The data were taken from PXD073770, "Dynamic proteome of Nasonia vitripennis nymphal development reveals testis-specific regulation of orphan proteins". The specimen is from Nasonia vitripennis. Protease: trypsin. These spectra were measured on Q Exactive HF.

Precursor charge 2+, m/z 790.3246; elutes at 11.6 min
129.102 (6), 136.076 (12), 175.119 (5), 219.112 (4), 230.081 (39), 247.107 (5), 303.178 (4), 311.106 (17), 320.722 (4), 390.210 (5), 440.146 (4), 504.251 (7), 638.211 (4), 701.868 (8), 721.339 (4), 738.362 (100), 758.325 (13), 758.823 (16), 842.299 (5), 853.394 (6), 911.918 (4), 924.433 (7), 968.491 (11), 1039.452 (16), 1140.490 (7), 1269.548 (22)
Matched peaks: y1 (175.119); y2 (303.178); y3 (390.210); y4 (504.251); y6 (738.362); y7 (853.394); y8 (924.433); y9 (1039.452); y10 (1140.490); y11 (1269.548); b2 (311.106); b3 (440.146); b7 (842.299); y6-NH3 (721.339); b2-CH4SO (247.107); b5-H2O (638.211); p-CH4SO²⁺ (758.325); Imm-Y (136.076); p-CH4SO²⁺ 13C (758.823)
Proposed peptide: YM[Oxidation]ETDADPHNSQR
Certainty: 99%
Modified residues: oxidation on M2
Molecular formula: C63H94N20O26S
Explained intensity: 77%
Bonds covered: 10 of 12
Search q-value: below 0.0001
Protein match: Fatty acid desaturase domain-containing protein (100114730, A0A7M7T994)
Organism: Nasonia vitripennis
Neutral mass: 1578.635 Da
Stretches of unproven order: Y1-M2, P8-H9